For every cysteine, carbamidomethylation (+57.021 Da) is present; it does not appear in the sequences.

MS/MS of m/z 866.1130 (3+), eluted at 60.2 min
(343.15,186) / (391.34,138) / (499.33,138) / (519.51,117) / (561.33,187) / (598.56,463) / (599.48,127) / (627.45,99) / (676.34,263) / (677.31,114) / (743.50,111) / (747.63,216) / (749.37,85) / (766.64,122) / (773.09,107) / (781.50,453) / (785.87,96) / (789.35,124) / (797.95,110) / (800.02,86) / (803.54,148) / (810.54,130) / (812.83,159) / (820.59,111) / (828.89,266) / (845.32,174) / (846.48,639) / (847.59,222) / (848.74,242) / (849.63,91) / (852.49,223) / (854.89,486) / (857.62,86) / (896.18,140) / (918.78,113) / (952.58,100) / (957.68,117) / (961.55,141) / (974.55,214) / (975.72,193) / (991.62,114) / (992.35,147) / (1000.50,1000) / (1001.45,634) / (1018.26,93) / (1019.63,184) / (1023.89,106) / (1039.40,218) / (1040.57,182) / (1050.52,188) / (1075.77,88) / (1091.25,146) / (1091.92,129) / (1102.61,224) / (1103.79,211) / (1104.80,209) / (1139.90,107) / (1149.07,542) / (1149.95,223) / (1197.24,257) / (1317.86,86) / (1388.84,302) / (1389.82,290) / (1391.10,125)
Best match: IWDTTQKEHLLKYEYQPFAGK selected as M+1
Confidence: 0.80
Neutral mass: 2595.317 Da (M+1 peak)
Peak labels: y7 = 810.54; y9 = 1102.61; y18^2 = 1091.25; y19^2 = 1149.07; b12^2 = 747.63; b13^2 = 828.89; b16^2 = 1039.40

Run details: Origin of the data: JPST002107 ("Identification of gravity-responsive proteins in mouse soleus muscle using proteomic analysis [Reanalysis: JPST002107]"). Origin (species): Mus musculus. Enzyme: trypsin. Mass spectrometer LTQ Orbitrap Elite, fragmentation CID. Expect fragment mass errors of up to 0.5 m/z.